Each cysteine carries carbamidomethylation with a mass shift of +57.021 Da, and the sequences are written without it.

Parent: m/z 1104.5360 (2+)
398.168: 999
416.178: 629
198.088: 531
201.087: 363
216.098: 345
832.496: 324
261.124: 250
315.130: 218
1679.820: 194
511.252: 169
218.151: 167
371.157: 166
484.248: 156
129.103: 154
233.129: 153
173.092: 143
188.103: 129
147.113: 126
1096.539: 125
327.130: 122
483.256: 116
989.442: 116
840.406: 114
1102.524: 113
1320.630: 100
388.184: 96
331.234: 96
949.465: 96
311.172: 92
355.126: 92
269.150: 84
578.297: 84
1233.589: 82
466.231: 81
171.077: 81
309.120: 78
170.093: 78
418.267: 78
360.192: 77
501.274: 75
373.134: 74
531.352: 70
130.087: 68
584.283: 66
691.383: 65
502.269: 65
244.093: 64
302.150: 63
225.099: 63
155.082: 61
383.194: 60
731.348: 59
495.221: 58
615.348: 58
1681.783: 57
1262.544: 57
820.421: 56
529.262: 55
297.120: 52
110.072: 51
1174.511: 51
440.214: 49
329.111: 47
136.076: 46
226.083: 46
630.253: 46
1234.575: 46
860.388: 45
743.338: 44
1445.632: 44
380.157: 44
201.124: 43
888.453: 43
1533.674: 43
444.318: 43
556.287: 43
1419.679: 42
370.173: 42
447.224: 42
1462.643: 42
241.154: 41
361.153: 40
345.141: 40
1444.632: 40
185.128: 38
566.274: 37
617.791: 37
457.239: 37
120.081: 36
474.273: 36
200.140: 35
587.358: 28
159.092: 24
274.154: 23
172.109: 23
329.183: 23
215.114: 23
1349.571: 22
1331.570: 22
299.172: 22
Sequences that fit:
1. AENTIPYVSHFEELCSLAK | 99%
Mods: only the fixed ones
Molecular formula: C98H150N24O32S
Monoisotopic mass: 2207.0569 Da
Mass error: +0.3 ppm
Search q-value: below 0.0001
Neutral mass: 2207.057 Da
Order taken from the database: A1-E2, P6-Y7
Marked peaks: b4-18 at 398.168; b4 at 416.178; internal NT-18 at 198.088; b2 at 201.087; internal NT at 216.098; internal PY at 261.124; b3 at 315.130; y14 at 1679.820; b5-18 at 511.252; y2 at 218.151; y1-18 at 129.103; internal PY-28 at 233.129; a2 at 173.092; internal NT-28 at 188.103; y1 at 147.113; y9 at 1096.539; internal ENT-18 at 327.130; y14(2+) at 840.406; y11 at 1320.630; a4 at 388.184; y3 at 331.234; y8 at 949.465; internal NTI-18 at 311.172; y5 at 578.297; y10 at 1233.589; y4 at 418.267; internal PYV at 360.192; y1-17 at 130.087; internal PYVSH at 584.283; y6 at 691.383; internal EN at 244.093; internal SH at 225.099; internal PYVSHF at 731.348; y7 at 820.421; b5 at 529.262; b3-18 at 297.120; imm(H) at 110.072; imm(Y) at 136.076; internal EN-18 at 226.083; y2-17 at 201.124; b8 at 888.453; y12 at 1419.679; internal PYVS at 447.224; internal LCS at 361.153; internal ENT at 345.141; internal LA at 185.128; imm(F) at 120.081; y2-18 at 200.140; internal NTI at 329.183

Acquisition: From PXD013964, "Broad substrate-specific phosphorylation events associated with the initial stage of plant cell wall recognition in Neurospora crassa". The sample under study is from Neurospora crassa. The sample: strain: FGSC 2489; genotype: wild type; medium: Vogel's salts, pre-grown on 2% sucrose; treatment: D-galacturonic acid + L-rhamnose; dose: 1 mM each; time: 2 minute. The protein sample was treated with trypsin for digestion. What were the spectra measured on? Q Exactive.